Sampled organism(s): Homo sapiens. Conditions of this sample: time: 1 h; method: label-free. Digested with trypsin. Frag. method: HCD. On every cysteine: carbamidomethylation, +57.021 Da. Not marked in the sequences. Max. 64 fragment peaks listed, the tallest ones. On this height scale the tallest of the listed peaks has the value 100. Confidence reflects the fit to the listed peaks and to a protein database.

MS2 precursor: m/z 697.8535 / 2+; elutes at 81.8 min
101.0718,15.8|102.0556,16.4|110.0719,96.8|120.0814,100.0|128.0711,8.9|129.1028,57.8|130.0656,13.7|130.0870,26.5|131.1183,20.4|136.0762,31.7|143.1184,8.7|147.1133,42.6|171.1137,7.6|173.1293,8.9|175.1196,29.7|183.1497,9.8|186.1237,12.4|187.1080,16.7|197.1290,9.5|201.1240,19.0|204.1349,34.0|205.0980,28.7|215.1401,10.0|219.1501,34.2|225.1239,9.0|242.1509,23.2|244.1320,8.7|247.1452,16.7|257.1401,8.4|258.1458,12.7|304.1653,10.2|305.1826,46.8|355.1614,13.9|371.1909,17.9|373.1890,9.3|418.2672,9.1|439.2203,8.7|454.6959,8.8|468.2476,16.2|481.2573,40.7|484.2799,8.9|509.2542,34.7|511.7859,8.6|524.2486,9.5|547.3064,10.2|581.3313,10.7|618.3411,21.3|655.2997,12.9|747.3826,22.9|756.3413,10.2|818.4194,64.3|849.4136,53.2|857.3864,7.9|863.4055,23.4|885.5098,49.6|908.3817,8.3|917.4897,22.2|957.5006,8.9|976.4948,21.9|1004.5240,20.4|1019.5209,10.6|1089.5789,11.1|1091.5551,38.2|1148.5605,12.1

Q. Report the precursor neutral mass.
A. (m/z − 1.00728) × 2 = 1393.692 Da.

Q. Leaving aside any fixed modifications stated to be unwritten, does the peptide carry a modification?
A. Negative.

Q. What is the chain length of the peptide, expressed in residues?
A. Length: 14 residues.

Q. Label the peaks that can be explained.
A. 102.06 is imm. E | 120.08 is imm. F | 175.12 is y1 | 205.10 is b2 | 242.15 is internal ALG | 244.13 is internal GVS | 258.15 is internal SVA | 304.17 is b3 | 371.19 is internal VAEA | 373.19 is b4-H2O | 547.31 is y5 | 618.34 is y6 | 747.38 is y7 | 818.42 is y8 | 917.49 is y9 | 1004.52 is y10 | 1091.56 is y11

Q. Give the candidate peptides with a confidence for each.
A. FGVSSVAEAMALGR
Est. probability: 90%

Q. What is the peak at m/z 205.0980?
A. The identity of the m/z 205.0980 peak is b2: the first 2 residues (FG), charge 1+.